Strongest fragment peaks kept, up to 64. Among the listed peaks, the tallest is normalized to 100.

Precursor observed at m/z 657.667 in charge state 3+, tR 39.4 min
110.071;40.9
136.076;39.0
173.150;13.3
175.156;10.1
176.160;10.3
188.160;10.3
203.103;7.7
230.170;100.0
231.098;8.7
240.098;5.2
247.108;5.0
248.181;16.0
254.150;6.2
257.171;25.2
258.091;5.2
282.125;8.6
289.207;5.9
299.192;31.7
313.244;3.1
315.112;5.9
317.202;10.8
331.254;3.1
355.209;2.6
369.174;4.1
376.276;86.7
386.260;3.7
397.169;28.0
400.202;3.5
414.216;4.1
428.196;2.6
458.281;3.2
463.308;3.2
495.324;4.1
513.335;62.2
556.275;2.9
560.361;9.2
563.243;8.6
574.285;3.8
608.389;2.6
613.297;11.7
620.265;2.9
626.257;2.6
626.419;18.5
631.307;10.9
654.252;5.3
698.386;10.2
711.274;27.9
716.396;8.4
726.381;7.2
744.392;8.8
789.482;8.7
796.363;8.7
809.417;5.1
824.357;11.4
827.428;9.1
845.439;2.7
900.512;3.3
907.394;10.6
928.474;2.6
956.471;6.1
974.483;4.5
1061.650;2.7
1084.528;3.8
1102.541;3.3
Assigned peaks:
230.170	intact tag
376.276	y1
513.335	y2
110.071	Imm-H
136.076	Imm-Y
397.169	b1
711.274	b4
257.171	y2(2+)
626.419	y3
613.297	b4-H3PO4
824.357	b5
907.394	b6-H2O
827.428	b6-H3PO4
789.482	y4
796.363	a5
231.098	int TE
203.103	int TE-CO
726.381	b5-H3PO4
956.471	b7-H3PO4
315.112	int PC(cam)G
654.252	b3
258.091	int PC(cam)
414.216	int YLH
369.174	a1
495.324	y2-H2O
1084.528	b8-H3PO4
900.512	y5-NH3
556.275	b3-H3PO4
428.196	int PC(cam)GL
626.257	a3
Proposed peptide: (tmt)-S(ph)PC(cam)GLTEQYLHK(tmt) 99%
Modifications: a TMT 6/10/11-plex tag on the N-terminus, phosphorylation on S1, carbamidomethylation on C3 and a TMT 6/10/11-plex tag on K12; Monoisotopic mass: 1969.9738 Da; Bonds covered: 8 of 11; Precursor neutral mass: 1969.979 Da

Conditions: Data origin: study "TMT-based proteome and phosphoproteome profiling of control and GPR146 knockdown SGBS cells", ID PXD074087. The sample material stems from Homo sapiens. Sample details: strain: SGBS; material: preadipocyte cells; extract: TiO2-enriched phosphopeptides; multiplexed conditions: control and GPR146 knockdown, 3 replicates each. Cleavage enzyme: trypsin. Peptides were fragmented with HCD and the spectra were recorded on Orbitrap Fusion Lumos.